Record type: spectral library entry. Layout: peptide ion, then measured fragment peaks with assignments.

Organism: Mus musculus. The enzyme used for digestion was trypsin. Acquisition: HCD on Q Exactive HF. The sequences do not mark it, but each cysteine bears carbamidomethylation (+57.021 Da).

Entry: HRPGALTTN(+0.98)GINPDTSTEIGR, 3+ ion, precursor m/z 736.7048
100.112: 100
103.021: 14
110.071: 17 = Imm-H
118.998: 8
120.081: 8
129.054: 10
129.102: 48
131.070: 19
134.081: 19
134.993: 10
136.075: 51
143.117: 11
147.112: 15
149.081: 12
157.060: 11
160.042: 18
174.087: 20
175.119: 13 = y1
176.020: 25
178.053: 71
185.164: 8
194.030: 12
202.082: 21
203.019: 25
205.106: 9
210.025: 93
212.020: 7
212.040: 43
213.158: 7
223.110: 10
260.040: 21
294.166: 24 = b2
345.222: 8 = y3
347.135: 8
349.208: 8
351.049: 10
365.144: 9
435.773: 81
479.233: 7 = y9-H2O(2+)
486.271: 8
488.240: 17 = y9(2+)
503.755: 11 = b10(2+)
521.297: 10
546.800: 7
575.311: 9 = y5
617.319: 14 = b12(2+)
632.356: 8 = b6
662.346: 9 = y6
672.393: 10
743.439: 76
763.391: 30 = y7
798.403: 7
870.539: 26
878.421: 19 = y8
913.910: 8
921.934: 17
975.472: 65 = y9
1003.469: 12
1006.504: 14 = b10
1089.507: 19 = y10
1091.569: 7
1119.579: 9 = b11
1233.640: 15 = b12
1234.629: 9
Confidence: strong, 95%